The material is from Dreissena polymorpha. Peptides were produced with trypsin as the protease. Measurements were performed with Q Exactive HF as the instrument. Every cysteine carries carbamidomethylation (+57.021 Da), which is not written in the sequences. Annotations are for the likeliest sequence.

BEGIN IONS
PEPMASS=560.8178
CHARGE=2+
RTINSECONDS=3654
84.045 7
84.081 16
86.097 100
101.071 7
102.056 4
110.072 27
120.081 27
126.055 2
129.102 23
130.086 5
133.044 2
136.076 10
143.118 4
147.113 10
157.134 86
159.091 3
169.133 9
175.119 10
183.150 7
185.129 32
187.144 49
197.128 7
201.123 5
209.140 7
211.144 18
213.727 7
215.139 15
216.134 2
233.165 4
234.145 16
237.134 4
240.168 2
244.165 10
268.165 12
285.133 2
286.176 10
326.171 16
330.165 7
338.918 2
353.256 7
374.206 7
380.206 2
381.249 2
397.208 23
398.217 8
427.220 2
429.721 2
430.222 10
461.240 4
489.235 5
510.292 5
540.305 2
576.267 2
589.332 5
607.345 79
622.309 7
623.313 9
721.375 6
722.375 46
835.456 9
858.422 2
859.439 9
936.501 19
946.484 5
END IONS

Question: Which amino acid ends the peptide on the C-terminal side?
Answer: Lysine (K)

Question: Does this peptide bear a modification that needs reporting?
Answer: Modifications to report: none.

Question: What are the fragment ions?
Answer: y1 +K = 147.113 | y2 +S = 234.145 | y3 +Y = 397.208 | y4 +L = 510.292 | y5 +P = 607.345 | y6 +D = 722.375 | y7 +I = 835.456 | y8 +T = 936.501 | b2 +AL = 185.129 | b3 +T = 286.176 | y1-H2O = 129.102 | y1-NH3 = 130.086 | y2-H2O = 216.134 | y5-H2O = 589.332 | b3-H2O = 268.165 | b4-H2O = 381.249 | a2 = 157.134 | int PL-CO = 183.150 | int LT-CO = 187.144 | int LT-H2O = 197.128 | int PL = 211.144 | int LT = 215.139 | int IDP = 326.171 | int TID = 330.165 | int PLY = 374.206 | int TIDP = 427.220 | int PLYS = 461.240 | int DPLY = 489.235 | Imm-K-NH3 = 84.081 | Imm-L/I = 86.097 | Imm-Y = 136.076

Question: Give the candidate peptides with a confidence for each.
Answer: {"ALTIDPLYSK": 0.99}

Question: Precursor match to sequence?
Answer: Theory gives m/z 560.8161; the error is then +3.1 ppm.

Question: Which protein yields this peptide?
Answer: SGTA homodimerisation domain-containing protein (DPMN_081210, A0A9D3Y5L1), residues 154 to 163.